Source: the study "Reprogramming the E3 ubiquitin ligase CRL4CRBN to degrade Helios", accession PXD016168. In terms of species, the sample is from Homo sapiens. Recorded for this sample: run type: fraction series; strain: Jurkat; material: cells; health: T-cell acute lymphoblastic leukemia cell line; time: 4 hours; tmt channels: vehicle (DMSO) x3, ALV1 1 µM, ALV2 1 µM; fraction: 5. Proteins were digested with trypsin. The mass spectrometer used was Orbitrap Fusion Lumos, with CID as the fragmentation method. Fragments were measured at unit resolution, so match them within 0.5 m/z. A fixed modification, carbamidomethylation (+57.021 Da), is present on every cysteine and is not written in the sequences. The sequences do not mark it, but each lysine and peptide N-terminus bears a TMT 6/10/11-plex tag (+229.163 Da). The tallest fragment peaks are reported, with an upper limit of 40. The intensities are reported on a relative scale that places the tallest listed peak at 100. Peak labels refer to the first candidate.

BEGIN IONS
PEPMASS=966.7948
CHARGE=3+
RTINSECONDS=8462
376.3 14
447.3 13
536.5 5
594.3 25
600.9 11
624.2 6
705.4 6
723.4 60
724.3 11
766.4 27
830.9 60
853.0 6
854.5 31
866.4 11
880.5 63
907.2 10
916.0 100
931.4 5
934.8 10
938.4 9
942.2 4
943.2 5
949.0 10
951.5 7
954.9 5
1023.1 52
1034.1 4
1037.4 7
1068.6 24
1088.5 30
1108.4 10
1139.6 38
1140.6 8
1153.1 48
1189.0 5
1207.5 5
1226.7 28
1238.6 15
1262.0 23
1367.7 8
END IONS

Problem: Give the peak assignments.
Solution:
y1+ +K 376.3
y2+ +A 447.3
y3+ +F 594.3
y5+ +ME 854.5
y7+ +VD 1068.6
y8+ +A 1139.6
y9+ +V 1238.6
y10+ +E 1367.7
b3+ +CFS 624.2
b7++ 536.5
b8++ +E 600.9
b11++ +SED 766.4
b12++ +E 830.9
b13++ +V 880.5
b14++ +A 916.0
b16++ +VD 1023.1
b18++ +ME 1153.1
b19++ +F 1226.7
b20++ +A 1262.0
y6-H2O+ 951.5
b14-H2O++ 907.2
b4+ or y4+ 723.4
y17++ or b17++ 1088.5
y8+ isotope 1140.6

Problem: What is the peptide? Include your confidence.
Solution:
- CFSVPHNESEDEVAVDMEFAK [high]

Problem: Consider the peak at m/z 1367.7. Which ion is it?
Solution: m/z 1367.7 corresponds to y10+, i.e. the last 10 residues (EVAVDMEFAK), charge 1+.